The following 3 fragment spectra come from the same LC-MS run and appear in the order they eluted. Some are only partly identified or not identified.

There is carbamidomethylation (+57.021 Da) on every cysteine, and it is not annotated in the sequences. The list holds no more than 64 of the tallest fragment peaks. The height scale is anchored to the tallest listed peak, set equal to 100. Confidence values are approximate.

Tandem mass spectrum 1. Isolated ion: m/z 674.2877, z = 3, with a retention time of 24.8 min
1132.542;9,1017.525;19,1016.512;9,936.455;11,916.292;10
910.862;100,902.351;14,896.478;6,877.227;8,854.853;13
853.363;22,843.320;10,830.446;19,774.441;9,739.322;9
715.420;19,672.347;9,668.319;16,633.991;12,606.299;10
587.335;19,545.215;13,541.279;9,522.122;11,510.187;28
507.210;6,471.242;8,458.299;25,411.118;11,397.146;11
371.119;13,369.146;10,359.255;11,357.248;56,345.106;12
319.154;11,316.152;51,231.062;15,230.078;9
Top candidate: TVDNDDDDDGEDKETPLK
Match probability: 0.90
Alternatives: none close
Peak annotations: 231.062 -> internal DD | 316.152 -> b3 | 357.248 -> y3 | 458.299 -> y4 | 471.242 -> y8-18^2 | 545.215 -> b5 | 587.335 -> y5 | 715.420 -> y6 | 830.446 -> y7 | 853.363 -> y15^2 | 902.351 -> y16-17^2 | 910.862 -> y16^2 | 1016.512 -> y9

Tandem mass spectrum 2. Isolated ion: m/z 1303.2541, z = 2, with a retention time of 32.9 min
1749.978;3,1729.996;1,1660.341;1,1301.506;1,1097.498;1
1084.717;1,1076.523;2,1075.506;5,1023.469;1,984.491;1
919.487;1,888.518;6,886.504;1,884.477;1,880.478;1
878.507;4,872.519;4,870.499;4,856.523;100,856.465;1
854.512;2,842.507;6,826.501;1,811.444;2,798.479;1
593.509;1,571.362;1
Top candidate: no confident match

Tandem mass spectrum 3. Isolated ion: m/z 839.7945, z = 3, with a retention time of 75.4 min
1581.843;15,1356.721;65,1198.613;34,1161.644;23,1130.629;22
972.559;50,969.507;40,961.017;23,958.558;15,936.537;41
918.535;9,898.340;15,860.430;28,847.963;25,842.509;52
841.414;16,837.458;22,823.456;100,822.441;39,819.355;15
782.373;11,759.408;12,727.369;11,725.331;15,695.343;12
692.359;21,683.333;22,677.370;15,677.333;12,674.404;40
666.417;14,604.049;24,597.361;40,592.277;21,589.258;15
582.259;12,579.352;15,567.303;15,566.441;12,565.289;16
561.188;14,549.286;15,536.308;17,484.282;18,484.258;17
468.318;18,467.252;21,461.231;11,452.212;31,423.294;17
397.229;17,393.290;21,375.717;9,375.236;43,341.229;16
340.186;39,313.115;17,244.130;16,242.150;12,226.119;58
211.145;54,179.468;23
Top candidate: QLIELPELPQPESAGQLWLTVR
Match probability: 0.90
Alternatives: none close
Peak annotations: 242.150 -> b2 | 340.186 -> internal ELP | 375.236 -> y3 | 452.212 -> internal PQPE | 467.252 -> b4-17 | 484.282 -> b4 | 579.352 -> b5-18 | 597.361 -> b5 | 674.404 -> y5 | 823.456 -> b7 | 847.963 -> y15^2 | 918.535 -> b8-18 | 936.537 -> b8 | 961.017 -> y17^2 | 972.559 -> y8 | 1130.629 -> y10 | 1161.644 -> b10 | 1356.721 -> y12 | 1581.843 -> y14

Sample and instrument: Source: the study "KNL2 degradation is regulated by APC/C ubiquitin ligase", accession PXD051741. Material from Arabidopsis thaliana was analysed. Sample details: extract: IgG bead affinity purification, in-gel tryptic digest. enzyme=trypsin. Acquisition was done on maXis.